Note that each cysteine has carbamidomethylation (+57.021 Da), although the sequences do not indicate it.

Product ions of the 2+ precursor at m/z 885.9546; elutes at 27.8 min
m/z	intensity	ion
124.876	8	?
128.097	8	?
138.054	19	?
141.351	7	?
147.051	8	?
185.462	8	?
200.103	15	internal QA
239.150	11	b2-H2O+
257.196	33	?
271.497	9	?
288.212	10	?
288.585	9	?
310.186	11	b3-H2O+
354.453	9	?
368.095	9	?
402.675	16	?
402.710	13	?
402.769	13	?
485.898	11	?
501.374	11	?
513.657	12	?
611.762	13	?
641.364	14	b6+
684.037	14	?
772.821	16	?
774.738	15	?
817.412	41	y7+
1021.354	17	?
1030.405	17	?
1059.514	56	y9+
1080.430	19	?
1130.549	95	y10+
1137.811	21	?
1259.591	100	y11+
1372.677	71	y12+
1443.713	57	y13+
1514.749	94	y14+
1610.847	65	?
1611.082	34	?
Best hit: KQAALEANQEAQLNSR
Certainty: good
Modifications: none
Formula: C72H123N25O27
Mass error: -4.2 ppm
Intensity explained: 56%
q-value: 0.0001
Species: Schistosoma mansoni
Precursor neutral mass: 1769.895 Da
Residues whose order the peaks leave open: K1-Q2, N8-Q9, E10-R16

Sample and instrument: Organism: Schistosoma mansoni. Dissected worm fragments were sonicated, denatured with RapiGest, reduced, alkylated and trypsin-digested; 700 ng of peptides per run were separated over a 90 min gradient on a Q Exactive HF in positive mode with Top16 DDA. The sample: material: esophageal fragment of adult worm; time: adult, 45 days after mouse infection. The protease used was trypsin. The experiment used Q Exactive HF as its mass spectrometer.